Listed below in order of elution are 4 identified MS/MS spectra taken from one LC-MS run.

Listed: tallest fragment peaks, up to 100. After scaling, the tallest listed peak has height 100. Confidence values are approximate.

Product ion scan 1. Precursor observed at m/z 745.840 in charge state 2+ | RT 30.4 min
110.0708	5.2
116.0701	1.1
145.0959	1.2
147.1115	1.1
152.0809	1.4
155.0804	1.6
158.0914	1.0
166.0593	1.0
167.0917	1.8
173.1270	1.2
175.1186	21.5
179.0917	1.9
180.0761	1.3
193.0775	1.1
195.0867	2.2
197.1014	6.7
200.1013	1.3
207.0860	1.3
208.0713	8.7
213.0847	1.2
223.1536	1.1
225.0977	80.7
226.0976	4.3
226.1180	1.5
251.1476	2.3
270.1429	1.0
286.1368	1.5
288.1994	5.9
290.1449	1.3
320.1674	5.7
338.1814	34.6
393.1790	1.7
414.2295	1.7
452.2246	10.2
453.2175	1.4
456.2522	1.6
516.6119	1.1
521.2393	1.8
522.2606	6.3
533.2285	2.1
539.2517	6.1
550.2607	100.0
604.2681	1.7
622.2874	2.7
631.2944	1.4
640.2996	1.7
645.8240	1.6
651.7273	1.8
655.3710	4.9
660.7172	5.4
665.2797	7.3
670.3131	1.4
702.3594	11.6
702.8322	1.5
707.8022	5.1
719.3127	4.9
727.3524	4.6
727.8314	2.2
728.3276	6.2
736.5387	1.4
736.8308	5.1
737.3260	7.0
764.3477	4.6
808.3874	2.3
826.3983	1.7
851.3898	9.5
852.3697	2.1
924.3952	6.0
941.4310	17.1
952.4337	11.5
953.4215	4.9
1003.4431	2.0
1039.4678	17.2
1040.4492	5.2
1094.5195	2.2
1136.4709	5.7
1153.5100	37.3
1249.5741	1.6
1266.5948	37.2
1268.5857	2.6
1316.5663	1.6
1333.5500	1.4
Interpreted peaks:
550.26	y4
225.10	b2
1153.51	y10
1266.59	y11
338.18	b3
175.12	y1
1039.47	y9
941.43	b9
952.43	y8
452.22	b4
851.39	y7
737.33	parent-NH3++
197.10	a2
539.25	b5
924.40	b9-NH3
320.17	b3-H2O
110.07	immonium H
622.29	b6-H2O
808.39	b8-H2O
251.15	HL internal
533.23	y4-NH3
640.30	b6
826.40	b8
1316.57	b12
1249.57	y11-NH3
290.14	y2
207.09	b2-H2O
213.08	DP internal
223.15	HL-CO internal
158.09	y1-NH3
Best match: SHLNSTSVDPYDR
Est. probability: 0.90
PTMs: none
Molecular formula: C62H95N19O24

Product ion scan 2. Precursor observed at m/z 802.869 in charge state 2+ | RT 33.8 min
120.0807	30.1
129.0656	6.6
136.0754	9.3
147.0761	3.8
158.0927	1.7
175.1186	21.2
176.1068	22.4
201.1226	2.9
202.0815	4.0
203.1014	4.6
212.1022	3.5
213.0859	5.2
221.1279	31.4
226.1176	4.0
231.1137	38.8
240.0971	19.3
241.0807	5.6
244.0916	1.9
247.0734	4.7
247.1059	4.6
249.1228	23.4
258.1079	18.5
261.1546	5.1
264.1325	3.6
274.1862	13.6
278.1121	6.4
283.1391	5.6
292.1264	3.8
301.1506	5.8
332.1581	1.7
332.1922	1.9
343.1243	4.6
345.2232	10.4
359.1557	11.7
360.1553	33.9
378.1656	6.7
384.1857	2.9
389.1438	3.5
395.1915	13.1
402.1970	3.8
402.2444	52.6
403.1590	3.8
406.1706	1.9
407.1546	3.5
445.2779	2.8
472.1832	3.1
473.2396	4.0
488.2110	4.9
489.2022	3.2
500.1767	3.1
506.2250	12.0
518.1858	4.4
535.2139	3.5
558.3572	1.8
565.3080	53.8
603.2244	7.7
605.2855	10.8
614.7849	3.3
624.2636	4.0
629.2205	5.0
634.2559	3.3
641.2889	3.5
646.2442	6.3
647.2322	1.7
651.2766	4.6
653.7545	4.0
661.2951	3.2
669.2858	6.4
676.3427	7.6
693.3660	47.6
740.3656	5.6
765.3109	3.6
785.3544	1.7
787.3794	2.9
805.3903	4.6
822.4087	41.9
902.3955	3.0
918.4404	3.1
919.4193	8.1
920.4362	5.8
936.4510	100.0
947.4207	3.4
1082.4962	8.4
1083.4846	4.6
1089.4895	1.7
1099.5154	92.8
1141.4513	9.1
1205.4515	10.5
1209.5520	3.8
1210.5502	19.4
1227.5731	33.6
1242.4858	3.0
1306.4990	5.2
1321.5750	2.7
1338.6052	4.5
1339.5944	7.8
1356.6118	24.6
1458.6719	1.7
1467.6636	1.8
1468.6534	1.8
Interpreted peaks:
936.45	y8
1099.52	y9
565.31	y5
402.24	y4
693.37	y6
822.41	y7
231.11	b2-H2O
360.16	b3-H2O
1227.57	y10
221.13	a2
120.08	immonium F
1356.61	y11
249.12	b2
175.12	y1
1210.55	y10-NH3
240.10	EQ-H2O internal
258.11	EQ internal
274.19	y2
506.23	b4
359.16	TEQ internal
605.29	y10-H2O++
345.22	y3
136.08	immonium Y
1082.50	y9-NH3
919.42	y8-NH3
1339.59	y11-NH3
676.34	y6-NH3
378.17	b3
129.07	GA internal
278.11	YN internal
669.29	b5
488.21	b4-H2O
651.28	b5-H2O
1338.61	y11-H2O
292.13	QY internal
1209.55	y10-H2O
765.31	b6-H2O
264.13	QY-CO internal
641.29	a5
407.15	YNE internal
389.14	YNE-H2O internal
535.21	EQYN internal
489.20	b4-NH3
918.44	y8-H2O
244.09	NE internal
406.17	QYN internal
158.09	y1-NH3
Best match: FTEQYNEQYGAVR
Est. probability: 0.99
PTMs: none
Molecular formula: C71H101N19O24

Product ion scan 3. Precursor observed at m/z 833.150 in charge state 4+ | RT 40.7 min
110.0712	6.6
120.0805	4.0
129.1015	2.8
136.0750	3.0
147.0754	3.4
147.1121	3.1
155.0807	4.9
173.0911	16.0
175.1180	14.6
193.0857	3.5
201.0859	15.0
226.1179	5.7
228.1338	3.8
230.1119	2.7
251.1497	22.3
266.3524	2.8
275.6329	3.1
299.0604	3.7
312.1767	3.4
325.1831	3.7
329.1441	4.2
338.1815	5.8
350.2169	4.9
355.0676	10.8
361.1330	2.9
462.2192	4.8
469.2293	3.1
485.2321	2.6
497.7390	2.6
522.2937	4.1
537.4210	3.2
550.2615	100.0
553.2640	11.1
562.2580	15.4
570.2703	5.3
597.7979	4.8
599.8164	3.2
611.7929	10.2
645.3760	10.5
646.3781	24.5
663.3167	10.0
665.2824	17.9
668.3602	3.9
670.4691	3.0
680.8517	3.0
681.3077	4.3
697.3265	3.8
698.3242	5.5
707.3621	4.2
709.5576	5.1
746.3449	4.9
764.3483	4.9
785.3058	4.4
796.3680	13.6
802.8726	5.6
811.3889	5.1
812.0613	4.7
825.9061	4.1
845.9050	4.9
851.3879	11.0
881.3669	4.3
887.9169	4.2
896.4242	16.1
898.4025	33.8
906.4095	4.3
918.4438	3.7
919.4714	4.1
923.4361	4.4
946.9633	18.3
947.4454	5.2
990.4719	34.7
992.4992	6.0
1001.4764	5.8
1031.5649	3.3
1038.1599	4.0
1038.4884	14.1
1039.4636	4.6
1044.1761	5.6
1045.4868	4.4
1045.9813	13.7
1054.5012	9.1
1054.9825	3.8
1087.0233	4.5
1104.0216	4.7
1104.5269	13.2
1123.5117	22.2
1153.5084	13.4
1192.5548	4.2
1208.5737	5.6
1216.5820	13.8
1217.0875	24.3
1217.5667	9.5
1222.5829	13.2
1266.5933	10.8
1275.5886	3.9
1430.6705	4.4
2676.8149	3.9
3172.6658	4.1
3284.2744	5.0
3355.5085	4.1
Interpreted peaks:
550.26	y4
990.47	y18++
898.40	b8
1217.09	y22++ 13C
251.15	HL internal
1123.51	b10
665.28	y5
896.42	y16++
173.09	a2
562.26	b10++
201.09	b2
175.12	y1
1216.58	y22++
1045.98	y19-NH3++
796.37	y14++
1153.51	y10
1222.58	b11
553.26	b10-H2O++
851.39	y7
1266.59	y11
611.79	b11++
1054.50	y19++
110.07	immonium H
338.18	SHL internal
226.12	PQ internal
811.39	y22+++
764.35	y6
746.34	y6-H2O
845.91	y15++
1104.02	y20++
1039.46	y9
1430.67	b27-NH3++
1045.49	y19-H2O++
881.37	b8-NH3
887.92	y16-NH3++
329.14	b3
228.13	QV internal
325.18	PQV internal
275.63	y4++
136.08	immonium Y
230.11	QT internal
Best match: AEQTMSHLPQVQSTTVTSHLNSTSVDPYDR
Est. probability: 0.99
PTMs: none
Molecular formula: C139H221N41O52S

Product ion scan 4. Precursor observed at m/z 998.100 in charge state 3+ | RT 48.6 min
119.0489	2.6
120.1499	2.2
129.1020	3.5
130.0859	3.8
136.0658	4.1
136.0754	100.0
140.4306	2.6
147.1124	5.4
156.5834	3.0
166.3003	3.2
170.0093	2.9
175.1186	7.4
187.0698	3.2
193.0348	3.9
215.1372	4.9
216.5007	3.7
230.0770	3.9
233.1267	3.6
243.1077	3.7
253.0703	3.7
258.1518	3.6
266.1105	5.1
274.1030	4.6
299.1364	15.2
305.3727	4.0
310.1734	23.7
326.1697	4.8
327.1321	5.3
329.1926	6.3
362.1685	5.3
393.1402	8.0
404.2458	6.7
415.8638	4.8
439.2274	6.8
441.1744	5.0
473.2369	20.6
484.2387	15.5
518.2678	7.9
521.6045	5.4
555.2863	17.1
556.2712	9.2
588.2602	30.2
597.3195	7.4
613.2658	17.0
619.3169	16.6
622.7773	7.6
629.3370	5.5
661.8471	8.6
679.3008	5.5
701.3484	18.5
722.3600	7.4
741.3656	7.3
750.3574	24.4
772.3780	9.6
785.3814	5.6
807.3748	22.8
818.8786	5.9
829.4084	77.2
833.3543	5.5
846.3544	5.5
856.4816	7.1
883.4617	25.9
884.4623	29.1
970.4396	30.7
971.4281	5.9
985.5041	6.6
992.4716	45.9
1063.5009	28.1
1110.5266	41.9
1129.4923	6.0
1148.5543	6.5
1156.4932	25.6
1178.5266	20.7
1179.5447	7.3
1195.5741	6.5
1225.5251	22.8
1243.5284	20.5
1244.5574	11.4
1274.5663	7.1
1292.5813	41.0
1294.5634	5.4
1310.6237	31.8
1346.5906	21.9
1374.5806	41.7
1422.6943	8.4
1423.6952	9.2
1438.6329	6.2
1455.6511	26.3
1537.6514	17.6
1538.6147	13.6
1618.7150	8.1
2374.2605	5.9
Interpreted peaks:
136.08	immonium Y
829.41	y7
992.47	y8
1374.58	b12
1292.58	y11
970.44	b8
588.26	y4
1063.50	y9
1455.65	y12
1156.49	b10
750.36	b6
310.17	y2
1225.53	b11-H2O
807.37	b7
1178.53	y10
473.24	y3
1243.53	b11
701.35	y5
1537.65	b13
613.27	b11-H2O++
619.32	b5
299.14	YY-CO internal
772.38	y6
1618.72	y13
393.14	YND internal
518.27	b4
722.36	a6
1274.57	y11-H2O
1438.63	y12-NH3
147.11	y1
327.13	YY internal
362.17	TPY internal
441.17	YYN internal
274.10	GES internal
230.08	ND internal
130.09	y1-NH3
258.15	b2
129.10	y1-H2O
187.07	GE internal
Best match: RTPYTMGYGESMYYNDAYGALDYYK
Est. probability: 0.99
PTMs: none
Molecular formula: C136H186N30O43S2

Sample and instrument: The sample derives from Homo sapiens. Fragmented by HCD.